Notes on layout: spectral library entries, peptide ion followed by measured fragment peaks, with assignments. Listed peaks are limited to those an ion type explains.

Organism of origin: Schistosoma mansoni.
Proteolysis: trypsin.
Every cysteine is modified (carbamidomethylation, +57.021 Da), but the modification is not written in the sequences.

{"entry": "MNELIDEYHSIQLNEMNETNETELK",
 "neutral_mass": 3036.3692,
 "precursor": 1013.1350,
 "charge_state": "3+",
 "ions": [[216.098, 11, "internal TN"], [226.083, 11, "internal NE-H2O"], [229.064, 16, "b2-NH3"], [244.094, 38, "internal NE"], [246.091, 65, "b2"], [260.197, 19, "y2"], [339.167, 12, "internal NEL-H2O"], [345.141, 9, "internal NET"], [357.177, 30, "internal NEL"], [358.106, 16, "b3-NH3"], [371.229, 8, "y3-H2O"], [375.134, 100, "b3"], [389.241, 9, "y3"], [471.192, 16, "b4-NH3"], [488.218, 32, "b4"], [490.287, 32, "y4"], [545.200, 12, "internal DEYH"], [619.329, 9, "y5"], [733.372, 26, "y6"], [834.421, 49, "y7"], [963.458, 39, "y8"], [1077.504, 90, "y9"], [1208.549, 49, "y10"], [1337.590, 14, "y11"], [1451.629, 52, "y12"], [1564.711, 18, "y13"], [1675.746, 12, "y14-NH3"], [1700.809, 8, "b14"], [1892.891, 10, "y16"]]}
How sure: 99%

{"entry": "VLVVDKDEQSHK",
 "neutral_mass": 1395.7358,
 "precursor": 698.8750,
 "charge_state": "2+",
 "ions": [[101.071, 6, "imm. Q"], [102.055, 6, "imm. E"], [110.071, 56, "imm. H"], [129.102, 63, "y1-H2O"], [130.086, 17, "y1-NH3"], [147.112, 21, "y1"], [171.149, 11, "internal VV-CO"], [185.165, 69, "a2"], [199.144, 5, "internal VV"], [213.159, 100, "b2"], [225.098, 8, "internal SH"], [244.128, 5, "internal DK"], [266.160, 6, "y2-H2O"], [284.170, 8, "y2"], [312.227, 22, "b3"], [314.170, 3, "internal VVD"], [371.203, 6, "y3"], [436.215, 4, "y7++"], [499.258, 5, "y4"], [610.294, 5, "y5-H2O"], [628.305, 10, "y5"], [725.319, 6, "y6-H2O"], [743.331, 20, "y6"], [871.424, 24, "y7"], [968.440, 7, "y8-H2O"], [986.456, 38, "y8"], [1067.496, 4, "y9-H2O"], [1085.510, 36, "y9"], [1184.590, 28, "y10"], [1297.677, 7, "y11"]]}
How sure: 99%

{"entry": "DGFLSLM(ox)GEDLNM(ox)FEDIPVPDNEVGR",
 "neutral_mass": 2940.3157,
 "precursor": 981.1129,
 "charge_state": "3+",
 "ions": [[245.077, 3, "internal ED"], [262.085, 7, "internal NM(ox)"], [277.118, 2, "internal FE"], [292.129, 4, "a3"], [314.207, 1, "internal LSL"], [320.124, 27, "b3"], [331.208, 7, "y3"], [392.145, 7, "internal FED"], [393.690, 4, "y7++"], [433.208, 4, "b4"], [456.173, 5, "internal PDNE"], [502.229, 10, "b5-H2O"], [539.181, 3, "internal M(ox)FED"], [555.241, 5, "internal PDNEV"], [574.294, 37, "y5"], [615.310, 3, "b6-H2O"], [689.320, 4, "y6"], [769.345, 3, "y7-NH3"], [780.361, 4, "b7"], [786.373, 100, "y7"], [837.383, 2, "b8"], [885.440, 8, "y8"], [1095.570, 9, "y10"], [1194.529, 3, "b11"], [1210.604, 9, "y11"], [1455.614, 2, "b13"]]}
How sure: 99%